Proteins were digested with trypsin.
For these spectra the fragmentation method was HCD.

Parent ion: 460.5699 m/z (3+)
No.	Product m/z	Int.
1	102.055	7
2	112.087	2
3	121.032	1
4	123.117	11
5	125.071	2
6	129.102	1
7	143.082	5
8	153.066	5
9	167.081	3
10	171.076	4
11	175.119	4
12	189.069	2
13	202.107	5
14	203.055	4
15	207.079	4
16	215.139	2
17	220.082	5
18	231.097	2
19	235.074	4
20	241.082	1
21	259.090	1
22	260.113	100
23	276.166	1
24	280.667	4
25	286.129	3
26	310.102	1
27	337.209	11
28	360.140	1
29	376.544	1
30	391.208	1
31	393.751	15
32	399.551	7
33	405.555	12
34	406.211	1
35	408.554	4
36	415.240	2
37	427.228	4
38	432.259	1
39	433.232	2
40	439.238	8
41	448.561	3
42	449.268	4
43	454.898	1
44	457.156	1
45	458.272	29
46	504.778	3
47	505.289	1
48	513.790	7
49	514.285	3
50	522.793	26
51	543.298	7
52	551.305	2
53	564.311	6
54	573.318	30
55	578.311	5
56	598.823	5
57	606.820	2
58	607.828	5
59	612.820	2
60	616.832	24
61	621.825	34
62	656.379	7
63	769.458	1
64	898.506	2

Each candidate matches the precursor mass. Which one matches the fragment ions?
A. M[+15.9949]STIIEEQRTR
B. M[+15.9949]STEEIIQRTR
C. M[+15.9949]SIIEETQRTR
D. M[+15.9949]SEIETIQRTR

Answer B: M[+15.9949]STEEIIQRTR. Matching the b and y ions to the spectrum gives 7 for A, 10 for B, 6 for C and 7 for D.

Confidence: 99%
Peak labels: y1 = 175.119 | y2 = 276.166 | y4 2+ = 280.667 | y5 2+ = 337.209 | y6 2+ = 393.751 | y7 2+ = 458.272 | y8 2+ = 522.793 | y9 2+ = 573.318 | y10 2+ = 616.832 | b2 = 235.074 | y3-NH3 = 415.240 | y4-NH3 = 543.298 | y5-NH3 = 656.379 | y7-NH3 = 898.506 | y7-H2O 2+ = 449.268 | y8-H2O 2+ = 513.790 | y8-NH3 2+ = 514.285 | y9-H2O 2+ = 564.311 | y10-H2O 2+ = 607.828 | b2-CH4SO = 171.076 | a2 = 207.079 | p-CH4SO 3+ = 439.238 | p-NH3 3+ = 454.898 | int(TE) = 231.097 | int(EE-H2O) = 241.082 | int(EE) = 259.090 | int(TEE) = 360.140 | imm(E) = 102.055 | imm(R-NH3) = 112.087